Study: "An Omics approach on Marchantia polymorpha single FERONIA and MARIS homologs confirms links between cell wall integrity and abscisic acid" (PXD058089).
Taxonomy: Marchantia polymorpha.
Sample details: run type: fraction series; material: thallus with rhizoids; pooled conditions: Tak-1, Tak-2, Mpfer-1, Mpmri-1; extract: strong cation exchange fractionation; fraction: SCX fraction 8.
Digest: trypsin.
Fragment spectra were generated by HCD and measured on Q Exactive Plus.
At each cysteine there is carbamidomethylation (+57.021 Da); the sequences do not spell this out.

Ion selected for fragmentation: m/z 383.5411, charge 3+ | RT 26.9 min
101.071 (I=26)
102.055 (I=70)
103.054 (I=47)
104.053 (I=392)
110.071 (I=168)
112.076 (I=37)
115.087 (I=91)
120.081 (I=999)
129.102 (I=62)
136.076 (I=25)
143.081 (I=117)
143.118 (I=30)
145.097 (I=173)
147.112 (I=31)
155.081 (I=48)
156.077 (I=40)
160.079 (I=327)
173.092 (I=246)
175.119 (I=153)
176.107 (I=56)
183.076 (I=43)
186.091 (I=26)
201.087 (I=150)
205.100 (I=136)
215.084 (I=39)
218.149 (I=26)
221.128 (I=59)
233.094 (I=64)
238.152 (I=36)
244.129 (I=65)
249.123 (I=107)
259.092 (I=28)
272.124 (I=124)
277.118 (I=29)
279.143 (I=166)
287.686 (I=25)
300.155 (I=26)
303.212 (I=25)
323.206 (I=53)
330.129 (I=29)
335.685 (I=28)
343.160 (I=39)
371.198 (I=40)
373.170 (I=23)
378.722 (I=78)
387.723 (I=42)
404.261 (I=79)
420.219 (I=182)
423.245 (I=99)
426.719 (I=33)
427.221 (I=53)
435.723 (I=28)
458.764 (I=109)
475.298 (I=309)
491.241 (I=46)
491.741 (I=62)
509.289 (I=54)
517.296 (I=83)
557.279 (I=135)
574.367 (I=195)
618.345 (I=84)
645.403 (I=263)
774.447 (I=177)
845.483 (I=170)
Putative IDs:
1. MTAAEAVATKR [99%]
Formula: C47H85N15O16S
Theoretical neutral mass: 1147.6019 Da
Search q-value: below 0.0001
Protein: Lipoxygenase (AXG93_2507s1220, A0A176W5K5)
Location: 522-532
Species: Marchantia polymorpha
Observed mass: 1147.601 Da
Assignments:
* 102.055 = imm(E)
* 104.053 = imm(M)
* 175.119 = y1+
* 205.100 = a2+
* 215.084 = b2-H2O+
* 233.094 = b2+
* 238.152 = y4++
* 244.129 = int. TAA
* 272.124 = int. AAE
* 287.686 = y5++
* 300.155 = int. EAV
* 303.212 = y2+
* 323.206 = y6++
* 343.160 = int. AAEA
* 373.170 = int. TAAE
* 378.722 = y7-H2O++
* 387.723 = y7++
* 404.261 = y3+
* 423.245 = y8++
* 458.764 = y9++
* 475.298 = y4+
* 509.289 = y10++
* 574.367 = y5+
* 645.403 = y6+
* 774.447 = y7+
* 845.483 = y8+